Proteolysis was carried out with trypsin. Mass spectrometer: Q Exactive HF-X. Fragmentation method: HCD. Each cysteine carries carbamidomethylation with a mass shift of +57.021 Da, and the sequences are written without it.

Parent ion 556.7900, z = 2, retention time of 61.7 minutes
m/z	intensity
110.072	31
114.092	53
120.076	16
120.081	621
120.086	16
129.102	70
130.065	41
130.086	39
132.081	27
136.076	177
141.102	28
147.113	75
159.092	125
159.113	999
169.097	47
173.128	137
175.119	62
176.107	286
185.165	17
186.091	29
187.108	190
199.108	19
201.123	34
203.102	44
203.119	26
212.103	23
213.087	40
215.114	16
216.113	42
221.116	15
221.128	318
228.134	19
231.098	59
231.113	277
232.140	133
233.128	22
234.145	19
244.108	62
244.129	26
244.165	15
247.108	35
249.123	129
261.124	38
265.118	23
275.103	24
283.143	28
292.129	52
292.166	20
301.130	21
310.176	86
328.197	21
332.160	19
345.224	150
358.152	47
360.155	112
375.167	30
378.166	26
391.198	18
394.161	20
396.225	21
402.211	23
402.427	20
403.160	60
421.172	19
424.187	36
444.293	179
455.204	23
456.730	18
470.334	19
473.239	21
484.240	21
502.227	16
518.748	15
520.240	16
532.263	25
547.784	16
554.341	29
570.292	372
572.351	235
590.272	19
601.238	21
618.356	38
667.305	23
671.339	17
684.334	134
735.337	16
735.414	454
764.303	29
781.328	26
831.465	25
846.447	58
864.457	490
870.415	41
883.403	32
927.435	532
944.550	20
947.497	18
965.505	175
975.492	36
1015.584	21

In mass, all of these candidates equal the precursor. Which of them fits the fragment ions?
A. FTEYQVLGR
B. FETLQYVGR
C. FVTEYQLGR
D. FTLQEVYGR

FTEYQVLGR, candidate A.

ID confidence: confident, 99%
Assignments: y1+ at 175.119, y2+ at 232.140, y3+ at 345.224, y4+ at 444.293, y5+ at 572.351, y6+ at 735.414, y7+ at 864.457, y8+ at 965.505, b2+ at 249.123, b3+ at 378.166, y2-NH3+ at 215.114, y3-NH3+ at 328.197, y7-H2O+ at 846.447, y8-H2O+ at 947.497, b2-H2O+ at 231.113, b3-H2O+ at 360.155, a2+ at 221.128, parent-H2O++ at 547.784, int TE-CO at 203.102, int TE-H2O at 213.087, int QV at 228.134, int TE at 231.098, int YQ at 292.129, int YQV at 391.198, int TEY at 394.161, int EYQ-H2O at 403.160, int EYQ at 421.172, int EYQV at 520.240, immonium F at 120.081, immonium Y at 136.076